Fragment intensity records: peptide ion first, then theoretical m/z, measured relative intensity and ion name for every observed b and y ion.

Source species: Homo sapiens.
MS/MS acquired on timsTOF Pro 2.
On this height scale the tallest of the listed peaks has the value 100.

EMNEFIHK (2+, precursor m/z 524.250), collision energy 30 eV
• 284.172,100 (y2)
• 544.324,46 (y4)
• 673.367,42 (y5)
• 787.410,67 (y6)
• 901.387,50 (b7)
• 918.450,44 (y7)

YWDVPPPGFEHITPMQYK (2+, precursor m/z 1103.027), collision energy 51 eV
• 310.176,98 (y2)
• 350.150,82 (b2)
• 465.177,100 (b3)
• 564.245,99 (b4)
• 569.275,74 (y4)
• 661.298,52 (b5)
• 758.351,87 (b6)
• 767.376,56 (y6)
• 880.460,52 (y7)
• 1146.561,60 (y9)
• 1539.727,45 (b13)
• 1641.809,31 (y14)

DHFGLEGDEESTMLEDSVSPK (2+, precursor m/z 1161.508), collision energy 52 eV
• 244.166,100 (y2)
• 253.093,59 (b2)
• 457.183,52 (b4)
• 570.267,38 (b5)
• 699.310,75 (b6)
• 756.331,39 (b7)
• 871.358,50 (b8)
• 1000.401,54 (b9)

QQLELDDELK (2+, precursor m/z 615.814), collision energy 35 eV
• 260.197,93 (y2)
• 389.239,76 (y3)
• 504.266,90 (y4)
• 619.293,81 (y5)
• 732.377,39 (y6)
• 861.420,89 (y7)
• 974.504,100 (y8)

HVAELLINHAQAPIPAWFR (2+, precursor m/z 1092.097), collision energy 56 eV
• 508.267,61 (y3)
• 550.298,64 (b5)
• 663.382,100 (b6)
• 676.357,46 (y5)
• 776.466,18 (b7)
• 789.441,75 (y6)
• 886.493,47 (y7)
• 890.509,15 (b8)
• 957.531,83 (y8)
• 1027.568,22 (b9)
• 1085.589,63 (y9)
• 1156.626,72 (y10)
• 1226.664,69 (b11)
• 1297.701,65 (b12)

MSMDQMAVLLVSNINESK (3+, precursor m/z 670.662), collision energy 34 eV
• 477.230,100 (y4)
• 593.206,70 (b5)
• 791.389,82 (y7)
• 795.283,57 (b7)
• 890.458,68 (y8)
• 894.352,87 (b8)
• 1003.542,54 (y9)

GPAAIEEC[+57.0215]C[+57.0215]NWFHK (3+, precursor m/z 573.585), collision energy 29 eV
• 297.156,100 (b4)
• 590.737,86 (y8++)
• 711.800,94 (y10++)
• 747.319,93 (y11++)
• 891.393,38 (y6)
• 1051.424,48 (y7)
• 1180.466,89 (y8)
• 1309.509,52 (y9)

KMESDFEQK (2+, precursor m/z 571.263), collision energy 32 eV
• 275.171,55 (y2)
• 476.217,47 (b4)
• 551.282,100 (y4)
• 591.244,22 (b5)
• 666.309,28 (y5)
• 738.313,21 (b6)
• 753.341,52 (y6)
• 867.355,26 (b7)
• 882.384,61 (y7)
• 1013.424,38 (y8)

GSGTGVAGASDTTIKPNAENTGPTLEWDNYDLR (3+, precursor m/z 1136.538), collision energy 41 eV
• 530.257,32 (b7)
• 658.315,38 (b9)
• 680.336,51 (y5)
• 711.338,100 (y11++)
• 795.363,50 (y6)
• 981.442,73 (y7)
• 1052.982,60 (y18++)
• 1117.030,51 (y19++)
• 1175.554,23 (b14)
• 1439.678,62 (y26++)
• 1475.197,19 (y27++)
• 1617.247,54 (b32++)

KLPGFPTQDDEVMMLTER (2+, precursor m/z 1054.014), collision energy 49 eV
• 396.261,100 (b4)
• 518.293,53 (y4)
• 543.329,68 (b5)
• 649.334,85 (y5)
• 879.443,42 (y7)
• 984.515,95 (b9)
• 1123.512,23 (y9)
• 1564.698,81 (y13)